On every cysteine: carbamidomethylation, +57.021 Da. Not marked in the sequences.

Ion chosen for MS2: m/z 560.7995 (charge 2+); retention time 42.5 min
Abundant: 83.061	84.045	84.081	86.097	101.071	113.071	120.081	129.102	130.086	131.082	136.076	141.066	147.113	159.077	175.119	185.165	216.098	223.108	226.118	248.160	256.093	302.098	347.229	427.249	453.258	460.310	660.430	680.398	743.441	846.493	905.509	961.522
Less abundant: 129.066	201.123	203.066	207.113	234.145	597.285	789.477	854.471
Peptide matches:
1) ASDGEVTLVTK isolated at M+1	highly likely
2) TNPQAYVISK	less likely
Modified residues: none | Formula: C47H82N12O19 | Matched intensity: 56% | Bond coverage: 8 of 10 | Neutral mass: 1119.584 Da (M+1 peak) | Residues whose order the peaks leave open: A1-S2, V6-T7
Peak annotations, taking the likeliest candidate:
- 131.082: a(2)
- 660.430: y(6)
- 86.097: imm(L/I)
- 159.077: b(2)
- 129.102: y(1)-H2O
- 248.160: y(2)
- 147.113: y(1)
- 846.493: y(8)
- 84.081: imm(K-NH3)
- 347.229: y(3)
- 961.522: y(9)
- 256.093: b(3)-H2O
- 141.066: b(2)-H2O
- 84.045: imm(E-H2O)
- 130.086: y(1)-NH3
- 302.098: int(DGE)
- 460.310: y(4)
- 203.066: int(SD)
- 789.477: y(7)
- 201.123: int(VT)

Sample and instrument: The specimen is from Segatella baroniae B14. The digest was prepared with trypsin. How were the spectra acquired? On Q Exactive HF, using HCD.